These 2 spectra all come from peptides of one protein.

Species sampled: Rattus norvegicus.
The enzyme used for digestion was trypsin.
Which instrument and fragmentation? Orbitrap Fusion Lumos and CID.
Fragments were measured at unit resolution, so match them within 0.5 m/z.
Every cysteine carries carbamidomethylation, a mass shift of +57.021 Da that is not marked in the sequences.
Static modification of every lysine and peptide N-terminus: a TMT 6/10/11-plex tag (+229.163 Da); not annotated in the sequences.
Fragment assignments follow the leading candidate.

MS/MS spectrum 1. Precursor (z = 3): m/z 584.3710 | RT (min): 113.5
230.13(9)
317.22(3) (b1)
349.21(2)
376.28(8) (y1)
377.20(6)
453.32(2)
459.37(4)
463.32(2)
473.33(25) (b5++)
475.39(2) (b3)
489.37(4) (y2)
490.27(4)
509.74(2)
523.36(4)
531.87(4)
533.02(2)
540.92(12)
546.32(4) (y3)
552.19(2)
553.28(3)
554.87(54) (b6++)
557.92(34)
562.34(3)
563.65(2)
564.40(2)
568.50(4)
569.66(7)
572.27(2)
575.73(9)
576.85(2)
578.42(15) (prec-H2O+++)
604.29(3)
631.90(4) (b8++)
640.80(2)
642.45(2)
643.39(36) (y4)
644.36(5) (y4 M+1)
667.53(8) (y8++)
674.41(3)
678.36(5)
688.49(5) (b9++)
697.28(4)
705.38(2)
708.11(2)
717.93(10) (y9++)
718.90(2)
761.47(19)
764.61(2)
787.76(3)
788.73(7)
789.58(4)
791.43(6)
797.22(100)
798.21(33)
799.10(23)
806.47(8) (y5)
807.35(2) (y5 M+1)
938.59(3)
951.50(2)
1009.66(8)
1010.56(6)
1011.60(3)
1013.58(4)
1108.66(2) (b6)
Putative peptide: STGLKYPGIK, 99%

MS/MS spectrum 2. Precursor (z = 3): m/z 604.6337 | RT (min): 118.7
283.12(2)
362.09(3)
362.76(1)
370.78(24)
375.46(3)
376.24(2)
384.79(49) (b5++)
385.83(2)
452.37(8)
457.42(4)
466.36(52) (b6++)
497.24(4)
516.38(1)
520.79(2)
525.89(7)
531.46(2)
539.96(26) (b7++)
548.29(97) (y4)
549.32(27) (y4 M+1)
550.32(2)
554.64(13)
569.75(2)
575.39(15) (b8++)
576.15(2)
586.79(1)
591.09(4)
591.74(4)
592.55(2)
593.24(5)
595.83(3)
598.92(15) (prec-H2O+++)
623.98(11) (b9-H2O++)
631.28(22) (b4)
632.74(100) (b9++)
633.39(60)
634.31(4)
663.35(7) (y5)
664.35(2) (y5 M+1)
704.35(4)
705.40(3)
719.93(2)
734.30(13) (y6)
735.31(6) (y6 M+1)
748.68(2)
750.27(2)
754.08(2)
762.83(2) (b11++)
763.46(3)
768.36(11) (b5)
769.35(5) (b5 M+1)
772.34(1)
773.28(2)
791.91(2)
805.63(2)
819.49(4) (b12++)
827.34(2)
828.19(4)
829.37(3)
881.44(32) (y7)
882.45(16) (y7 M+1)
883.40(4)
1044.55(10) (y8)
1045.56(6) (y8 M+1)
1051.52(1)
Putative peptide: ATNDHYFADPYLR, 99%

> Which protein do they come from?
Serum paraoxonase/arylesterase 1 (Pon1, P55159).

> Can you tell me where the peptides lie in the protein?
STGLKYPGIK (66-75), ATNDHYFADPYLR (180-192).

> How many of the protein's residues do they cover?
Of 355 residues, they cover 23 (6%).